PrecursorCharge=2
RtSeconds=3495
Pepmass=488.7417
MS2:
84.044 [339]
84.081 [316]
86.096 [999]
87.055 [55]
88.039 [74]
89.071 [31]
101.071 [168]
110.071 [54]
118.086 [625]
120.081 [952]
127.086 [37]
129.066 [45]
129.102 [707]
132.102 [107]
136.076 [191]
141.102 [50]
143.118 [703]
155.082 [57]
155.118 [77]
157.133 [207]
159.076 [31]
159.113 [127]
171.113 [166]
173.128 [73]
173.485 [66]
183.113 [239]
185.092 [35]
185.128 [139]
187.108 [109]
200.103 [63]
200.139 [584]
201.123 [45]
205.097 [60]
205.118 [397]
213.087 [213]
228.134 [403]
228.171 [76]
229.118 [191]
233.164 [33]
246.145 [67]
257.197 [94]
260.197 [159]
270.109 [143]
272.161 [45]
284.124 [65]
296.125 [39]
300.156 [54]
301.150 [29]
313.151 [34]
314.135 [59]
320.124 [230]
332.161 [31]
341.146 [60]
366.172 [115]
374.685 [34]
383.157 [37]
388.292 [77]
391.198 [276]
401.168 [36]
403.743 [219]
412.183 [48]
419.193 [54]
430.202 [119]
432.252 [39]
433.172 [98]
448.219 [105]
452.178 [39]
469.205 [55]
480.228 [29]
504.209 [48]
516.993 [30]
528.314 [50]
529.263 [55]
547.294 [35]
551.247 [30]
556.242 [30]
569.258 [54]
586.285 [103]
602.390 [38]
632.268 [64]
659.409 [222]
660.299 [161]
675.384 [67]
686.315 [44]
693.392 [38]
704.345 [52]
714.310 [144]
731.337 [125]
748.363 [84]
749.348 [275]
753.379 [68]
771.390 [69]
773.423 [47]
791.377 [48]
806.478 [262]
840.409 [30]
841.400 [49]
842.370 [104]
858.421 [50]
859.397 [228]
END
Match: NLYGPDAQV (very strong)
Mass error: +2.7 ppm; Explained intensity: 41%; Bond coverage: 6 of 8; Source protein: DNA-dependent protein kinase catalytic subunit (PRKDC, P78527); Location: 1435-1443; Species: Homo sapiens; Neutral mass: 975.469 Da
Annotation: 84.044 -> immonium Q-NH3; 86.096 -> immonium L/I; 87.055 -> a1+; 88.039 -> immonium D; 101.071 -> immonium Q; 118.086 -> y1+; 136.076 -> immonium Y; 200.139 -> a2+; 228.134 -> b2+; 229.118 -> y2-NH3+; 246.145 -> y2+; 270.109 -> GPD internal; 284.124 -> PDA internal; 300.156 -> y3-NH3+; 341.146 -> GPDA internal; 391.198 -> b3+; 412.183 -> PDAQ internal; 433.172 -> YGPD internal; 448.219 -> b4+; 480.228 -> prec-NH3++; 529.263 -> y5+; 569.258 -> y6-NH3+; 586.285 -> y6+; 660.299 -> b6+; 714.310 -> b7-NH3+; 731.337 -> b7+; 749.348 -> y7+; 842.370 -> b8-NH3+; 859.397 -> b8+

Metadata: The sample was obtained from Homo sapiens. Conditions of this sample: run type: fraction series; strain: SK-N-MC expressing HLA-A*02:01; material: cells; health: Ewing sarcoma; treatment: interferon gamma; dose: 100 IU/mL; time: 24 h; extract: HLA class I peptides (bb7.2 immunoprecipitation); fraction: 4. The peptides under study were measured in the absence of a protease digestion step. Peptides were fragmented with HCD and the spectra were recorded on Orbitrap Fusion.